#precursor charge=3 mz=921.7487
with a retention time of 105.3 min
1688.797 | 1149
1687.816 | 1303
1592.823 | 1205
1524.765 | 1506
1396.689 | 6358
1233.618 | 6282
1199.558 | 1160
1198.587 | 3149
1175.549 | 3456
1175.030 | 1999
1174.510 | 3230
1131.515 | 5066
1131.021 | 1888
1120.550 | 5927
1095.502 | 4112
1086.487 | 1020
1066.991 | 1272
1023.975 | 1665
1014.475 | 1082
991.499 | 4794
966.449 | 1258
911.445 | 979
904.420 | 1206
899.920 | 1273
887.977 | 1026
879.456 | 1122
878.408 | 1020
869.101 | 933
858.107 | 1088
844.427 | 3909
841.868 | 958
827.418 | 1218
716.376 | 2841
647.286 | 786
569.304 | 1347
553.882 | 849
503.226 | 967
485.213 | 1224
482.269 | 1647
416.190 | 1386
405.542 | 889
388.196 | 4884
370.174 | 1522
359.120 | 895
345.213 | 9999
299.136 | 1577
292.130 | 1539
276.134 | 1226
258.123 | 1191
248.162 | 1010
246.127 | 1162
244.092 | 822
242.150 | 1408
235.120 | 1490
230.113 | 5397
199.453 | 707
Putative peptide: TGAWSAGSNDQ[Deamidated]YQYLEFQFSHPTK
Confidence in the match: about even
Also possible: TGAWSAGSN[Deamidated]DQYQYLEFQFSHPTK, less likely; TGAWSAGSNDQYQ[Deamidated]YLEFQFSHPTK, less likely
Same sequence; the site is what is uncertain.
Taxon: Nematostella vectensis
Interpreted peaks, taking the likeliest candidate: 230.113 (b3); 235.120 (internal-HP); 248.162 (y2); 258.123 (internal-AW); 276.134 (internal-FQ); 292.130 (internal-YQ); 345.213 (y3); 359.120 (internal-NDQ[Deamidated]); 388.196 (a4); 416.190 (b4); 482.269 (y4); 485.213 (b5-H2O); 503.226 (b5); 569.304 (y5); 716.376 (y6); 827.418 (y7-NH3); 844.427 (y7); 899.920 (y14-H2O++); 966.449 (y15++); 991.499 (y8); 1014.475 (y16-H2O++); 1066.991 (y17++); 1086.487 (y18-H2O++); 1095.502 (y18++); 1120.550 (y9); 1131.021 (y19++); 1174.510 (y20++); 1233.618 (y10); 1396.689 (y11); 1524.765 (y12); 1687.816 (y13)

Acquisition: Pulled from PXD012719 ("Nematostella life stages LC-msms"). Sample source (organism): Nematostella vectensis. Digest: trypsin. The instrument in this experiment was Q Exactive; ions were fragmented by HCD.